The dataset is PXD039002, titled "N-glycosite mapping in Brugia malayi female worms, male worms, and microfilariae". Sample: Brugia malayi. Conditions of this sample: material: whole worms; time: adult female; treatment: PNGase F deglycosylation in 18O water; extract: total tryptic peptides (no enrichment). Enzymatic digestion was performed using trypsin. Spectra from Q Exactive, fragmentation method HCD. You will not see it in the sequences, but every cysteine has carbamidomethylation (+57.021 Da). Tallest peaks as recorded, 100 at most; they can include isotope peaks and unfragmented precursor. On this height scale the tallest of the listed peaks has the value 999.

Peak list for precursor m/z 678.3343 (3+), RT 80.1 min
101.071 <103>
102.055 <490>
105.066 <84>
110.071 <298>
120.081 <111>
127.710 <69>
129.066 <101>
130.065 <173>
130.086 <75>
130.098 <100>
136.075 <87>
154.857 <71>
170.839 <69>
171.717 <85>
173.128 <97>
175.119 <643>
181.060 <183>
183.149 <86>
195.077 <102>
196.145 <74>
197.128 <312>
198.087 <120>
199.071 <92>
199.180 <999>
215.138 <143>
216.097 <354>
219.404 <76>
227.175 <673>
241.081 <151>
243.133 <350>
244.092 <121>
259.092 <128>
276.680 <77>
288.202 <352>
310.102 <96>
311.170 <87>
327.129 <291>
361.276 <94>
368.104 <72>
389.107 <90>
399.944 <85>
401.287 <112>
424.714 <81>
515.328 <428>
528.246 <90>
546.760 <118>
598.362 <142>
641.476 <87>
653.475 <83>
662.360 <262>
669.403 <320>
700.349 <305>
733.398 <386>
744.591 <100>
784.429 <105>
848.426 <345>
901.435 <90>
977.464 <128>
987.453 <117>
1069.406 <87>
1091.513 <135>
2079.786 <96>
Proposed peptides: {"LLEESQLENEDAM(ox)NILR": "99%"}
Precursor error: +1.4 ppm; Explained intensity: 64%; Neutral mass: 2031.981 Da; Residues whose order the peaks leave open: E3-Q6, L7-E8
Marked peaks:
ion	m/z
Q immonium	101.07
E immonium	102.06
y1	175.12
int. SQ-H2O	198.09
a2	199.18
int. LE-CO	215.14
int. SQ	216.10
b2	227.18
int. EE-H2O	241.08
int. LE	243.13
int. EN	244.09
int. EE	259.09
y2	288.20
y3	401.29
y7^2+	424.71
y4	515.33
y5-CH4SO	598.36
y5	662.36
y6-CH4SO	669.40
b6	700.35
y6	733.40
y7-CH4SO	784.43
y7	848.43
y8	977.46
y9	1091.51